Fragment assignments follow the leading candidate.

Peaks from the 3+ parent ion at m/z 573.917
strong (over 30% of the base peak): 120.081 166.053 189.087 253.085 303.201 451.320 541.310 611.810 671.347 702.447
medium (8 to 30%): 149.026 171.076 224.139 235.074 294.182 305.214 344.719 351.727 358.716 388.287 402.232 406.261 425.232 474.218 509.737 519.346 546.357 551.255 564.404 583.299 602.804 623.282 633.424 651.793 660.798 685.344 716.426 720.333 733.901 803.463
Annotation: 120.081 -> F immonium, 166.053 -> y(1), 189.087 -> y(2)-CH4SO, 235.074 -> y(2)-H2O, 253.085 -> y(2), 294.182 -> b(3)-H3PO4 2+, 305.214 -> tag ion, 425.232 -> b(5)-H3PO4 2+, 474.218 -> b(5) 2+, 509.737 -> b(6) 2+, 551.255 -> b(7)-H2O 2+, 583.299 -> b(9)-H3PO4 2+, 611.810 -> b(10)-H3PO4 2+, 623.282 -> b(9)-H2O 2+, 651.793 -> b(10)-H2O 2+, 660.798 -> b(10) 2+
Ranking: {"(+304.21)-RGS(+79.97)FDATGSGFSM(+15.99)": "probable"}
Chemical formula: C63[13C]7H108N17[15N]2O27PS
Calculated mass: 1718.7296 Da
Intensity explained: 47%
Bonds covered: 5 of 12
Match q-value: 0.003
Taxon: Homo sapiens
Specificity: one end was not made by the enzyme
Order not shown by the fragments: R1-D5, T7-G10

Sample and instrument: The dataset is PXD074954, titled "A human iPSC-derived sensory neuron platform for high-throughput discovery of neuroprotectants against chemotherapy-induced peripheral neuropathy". The material is from Homo sapiens. The protease here was trypsin. Fragmentation was carried out by HCD, with Orbitrap Ascend as the instrument.